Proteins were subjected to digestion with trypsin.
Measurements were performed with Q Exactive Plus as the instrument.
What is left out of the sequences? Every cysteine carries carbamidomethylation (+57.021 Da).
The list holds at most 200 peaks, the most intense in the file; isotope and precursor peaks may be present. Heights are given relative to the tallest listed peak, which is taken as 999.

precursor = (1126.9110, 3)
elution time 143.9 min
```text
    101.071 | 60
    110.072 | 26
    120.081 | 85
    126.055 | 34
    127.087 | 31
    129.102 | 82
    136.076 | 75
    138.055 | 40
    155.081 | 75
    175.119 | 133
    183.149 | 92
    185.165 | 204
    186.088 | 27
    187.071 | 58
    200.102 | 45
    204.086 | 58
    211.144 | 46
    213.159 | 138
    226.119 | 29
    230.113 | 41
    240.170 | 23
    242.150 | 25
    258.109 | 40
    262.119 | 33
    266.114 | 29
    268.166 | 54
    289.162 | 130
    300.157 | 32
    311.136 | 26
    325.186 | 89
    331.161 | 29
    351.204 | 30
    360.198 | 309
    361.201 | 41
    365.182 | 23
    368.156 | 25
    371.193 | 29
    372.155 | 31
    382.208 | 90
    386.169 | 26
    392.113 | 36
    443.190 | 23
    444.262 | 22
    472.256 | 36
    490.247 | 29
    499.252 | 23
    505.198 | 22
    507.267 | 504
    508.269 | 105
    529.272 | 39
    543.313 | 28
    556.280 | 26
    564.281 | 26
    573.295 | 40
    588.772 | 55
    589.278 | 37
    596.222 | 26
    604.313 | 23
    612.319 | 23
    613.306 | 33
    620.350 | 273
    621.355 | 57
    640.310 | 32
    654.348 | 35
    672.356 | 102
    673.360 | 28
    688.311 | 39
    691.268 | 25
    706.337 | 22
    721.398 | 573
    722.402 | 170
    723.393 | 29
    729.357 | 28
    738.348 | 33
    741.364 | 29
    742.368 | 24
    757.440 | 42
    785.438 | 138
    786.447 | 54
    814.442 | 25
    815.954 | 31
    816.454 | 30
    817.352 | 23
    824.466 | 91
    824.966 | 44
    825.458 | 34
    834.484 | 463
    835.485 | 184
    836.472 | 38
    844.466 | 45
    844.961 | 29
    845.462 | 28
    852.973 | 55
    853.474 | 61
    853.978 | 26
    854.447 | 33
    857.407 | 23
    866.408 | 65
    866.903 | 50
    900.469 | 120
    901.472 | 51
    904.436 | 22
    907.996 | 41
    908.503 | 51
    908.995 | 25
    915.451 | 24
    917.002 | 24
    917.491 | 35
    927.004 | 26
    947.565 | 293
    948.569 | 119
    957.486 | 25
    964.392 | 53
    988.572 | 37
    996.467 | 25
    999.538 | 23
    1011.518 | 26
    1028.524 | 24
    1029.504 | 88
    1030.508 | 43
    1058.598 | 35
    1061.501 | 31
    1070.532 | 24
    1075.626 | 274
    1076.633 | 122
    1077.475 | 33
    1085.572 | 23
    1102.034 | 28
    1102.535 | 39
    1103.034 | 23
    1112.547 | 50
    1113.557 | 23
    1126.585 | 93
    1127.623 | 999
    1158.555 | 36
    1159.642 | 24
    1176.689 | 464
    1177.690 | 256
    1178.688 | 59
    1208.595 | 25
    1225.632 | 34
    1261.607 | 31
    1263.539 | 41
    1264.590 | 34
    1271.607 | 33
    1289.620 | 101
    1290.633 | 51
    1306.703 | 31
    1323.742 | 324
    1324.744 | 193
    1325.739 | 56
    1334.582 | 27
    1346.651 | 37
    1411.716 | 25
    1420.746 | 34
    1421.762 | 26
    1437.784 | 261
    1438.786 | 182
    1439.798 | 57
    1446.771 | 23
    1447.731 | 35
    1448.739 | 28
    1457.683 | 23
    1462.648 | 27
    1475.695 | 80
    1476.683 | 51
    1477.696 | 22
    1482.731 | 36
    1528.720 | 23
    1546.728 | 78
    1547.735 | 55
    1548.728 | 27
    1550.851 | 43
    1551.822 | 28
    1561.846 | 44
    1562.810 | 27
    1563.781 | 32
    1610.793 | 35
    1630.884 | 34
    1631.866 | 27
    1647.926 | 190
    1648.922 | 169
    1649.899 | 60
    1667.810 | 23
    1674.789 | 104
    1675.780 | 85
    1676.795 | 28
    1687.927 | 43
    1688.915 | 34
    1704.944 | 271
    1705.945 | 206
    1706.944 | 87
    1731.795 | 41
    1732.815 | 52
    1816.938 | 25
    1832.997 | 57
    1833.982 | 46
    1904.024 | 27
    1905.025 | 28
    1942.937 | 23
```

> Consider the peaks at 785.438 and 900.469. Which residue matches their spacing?
The peaks are 115.031 apart, matching aspartate (D) with residue mass 115.027.

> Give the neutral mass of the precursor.
3377.711 Da = 3 × (m/z − 1.00728).

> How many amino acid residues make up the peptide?
Residues: 30.

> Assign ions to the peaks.
101.071,imm. Q
120.081,imm. F
127.087,GP-CO internal
155.081,GP internal
175.119,y1+
183.149,PL-CO internal
185.165,a2+
186.088,QG internal
187.071,GE internal
200.102,AQ internal
211.144,PL internal
213.159,b2+
230.113,TQ internal
242.150,QL internal
258.109,GEA internal
262.119,NF internal
268.166,GPL internal
289.162,y2+
300.157,LGE internal
325.186,PLN internal
331.161,SDK internal
360.198,y3+
361.201,y3+ isotope
371.193,LGEA internal
382.208,GPLN internal
386.169,GEAQ internal
392.113,DEM[Oxidation] internal
472.256,PLNF internal
505.198,LDEM[Oxidation] internal
507.267,y4+
508.269,y4+ isotope
543.313,b5+
588.772,b10++
589.278,b10++ isotope
620.350,y5+
621.355,y5+ isotope
654.348,b6-H2O+
672.356,b6+
673.360,b6+ isotope
721.398,y6+
722.402,y6+ isotope
738.348,b13++
757.440,a7+
785.438,b7+
786.447,b7+ isotope
815.954,y14-NH3++
816.454,y14-NH3++ isotope
824.466,y14++
824.966,y14++ isotope
834.484,y7+
835.485,y7+ isotope
844.466,y15-NH3++
844.961,y15-NH3++ isotope
845.462,y15-NH3++ 2nd isotope
852.973,y15++
853.474,y15++ isotope
853.978,y15++ 2nd isotope
857.407,b16-H2O++
866.408,b16++
866.903,b16++ isotope
900.469,b8+
901.472,b8+ isotope
907.996,y16-H2O++
908.503,y16-H2O++ isotope
917.002,y16++
947.565,y8+
948.569,y8+ isotope
1029.504,b9+
1030.508,b9+ isotope
1058.598,y9-NH3+
1075.626,y9+
1076.633,y9+ isotope
1102.034,b20++
1102.535,b20++ isotope
1103.034,b20++ 2nd isotope
1112.547,b10-CH4SO+
1113.557,b10-CH4SO+ isotope
1159.642,y10-NH3+
1225.632,b11-CH4SO+
1271.607,b11-H2O+
1289.620,b11+
1290.633,b11+ isotope
1306.703,y11-NH3+
1323.742,y11+
1324.744,y11+ isotope
1325.739,y11+ 2nd isotope
1346.651,b12+
1420.746,y12-NH3+
1437.784,y12+
1438.786,y12+ isotope
1439.798,y12+ 2nd isotope
1457.683,b13-H2O+
1475.695,b13+
1482.731,b14-CH4SO+
1528.720,b14-H2O+
1546.728,b14+
1547.735,b14+ isotope
1548.728,b14+ 2nd isotope
1610.793,b15-CH4SO+
1630.884,y14-NH3+
1647.926,y14+
1648.922,y14+ isotope
1667.810,b16-CH4SO+
1674.789,b15+
1675.780,b15+ isotope
1676.795,b15+ 2nd isotope
1687.927,y15-NH3+
1704.944,y15+
1705.945,y15+ isotope
1706.944,y15+ 2nd isotope
1731.795,b16+
1832.997,y16+
1904.024,y17+
1905.025,y17+ isotope

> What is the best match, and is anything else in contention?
{"LVSDKELDEM[Oxidation]LGEAQGPLNFTQLLTLFANR": 0.99}

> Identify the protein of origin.
AAEL002572-PA (AaeL_AAEL002572, A0A1S4F2D1), residues 101 to 130.

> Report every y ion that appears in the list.
y1, y2, y3, y4, y5, y6, y7, y8, y9, y11, y12, y14, y15, y16 and y17.

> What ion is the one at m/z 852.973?
The m/z 852.973 peak is y15++, meaning the last 15 residues (GPLNFTQLLTLFANR), charge 2+.

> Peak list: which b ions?
b2, b5, b6, b7, b8, b9, b10, b11, b12, b13, b14, b15, b16 and b20.